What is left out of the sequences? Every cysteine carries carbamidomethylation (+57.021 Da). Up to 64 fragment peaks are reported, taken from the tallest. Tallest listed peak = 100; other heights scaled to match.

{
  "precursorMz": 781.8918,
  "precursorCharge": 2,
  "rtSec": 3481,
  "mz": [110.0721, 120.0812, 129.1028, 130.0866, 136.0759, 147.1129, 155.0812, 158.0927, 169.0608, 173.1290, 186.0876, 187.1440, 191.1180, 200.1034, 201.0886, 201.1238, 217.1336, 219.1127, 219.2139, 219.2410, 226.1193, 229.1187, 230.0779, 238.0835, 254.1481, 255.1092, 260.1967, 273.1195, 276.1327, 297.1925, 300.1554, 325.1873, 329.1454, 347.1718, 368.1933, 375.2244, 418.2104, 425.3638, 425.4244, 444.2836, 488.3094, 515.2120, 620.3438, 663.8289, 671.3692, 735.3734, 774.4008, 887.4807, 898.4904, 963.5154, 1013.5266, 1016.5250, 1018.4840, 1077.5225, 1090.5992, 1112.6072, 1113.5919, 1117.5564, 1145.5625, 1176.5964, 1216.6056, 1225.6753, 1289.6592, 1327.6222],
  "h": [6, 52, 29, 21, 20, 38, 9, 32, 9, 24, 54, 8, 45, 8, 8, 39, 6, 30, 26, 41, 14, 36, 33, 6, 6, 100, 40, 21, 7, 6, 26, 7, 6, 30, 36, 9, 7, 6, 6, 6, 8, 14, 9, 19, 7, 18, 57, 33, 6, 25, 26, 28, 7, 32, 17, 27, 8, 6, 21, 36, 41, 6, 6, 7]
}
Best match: AFQAEELGNDLDIK
Confidence in the match: 0.99
Competing matches: none found
Mods: none
Formula: C68H107N17O25
Precursor mass error: +4.2 ppm
Intensity explained: 39%
Source protein: Protein seele (sel, Q7JXF7)
Protein's organism: Drosophila melanogaster
Order taken from the database: A1-F2, G8-D10
Peak assignments:
y7: 774.4008
imm(F): 120.0812
a2: 191.1180
y11: 1216.6056
y2: 260.1967
y1: 147.1129
y8: 887.4807
b2: 219.1127
b3: 347.1718
y1-H2O: 129.1028
y9: 1016.5250
int ELG: 300.1554
y1-NH3: 130.0866
y10: 1145.5625
y12-H2O++: 663.8289
y3: 375.2244
y4: 488.3094
b4: 418.2104
int QAE: 329.1454

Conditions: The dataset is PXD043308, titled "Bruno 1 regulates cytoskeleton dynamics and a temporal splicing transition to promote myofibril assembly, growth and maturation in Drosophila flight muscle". The analysed material came from Drosophila melanogaster. Sample details: material: flight muscle. The proteins had been digested by trypsin. Acquisition details: instrument Q Exactive HF, fragmentation HCD.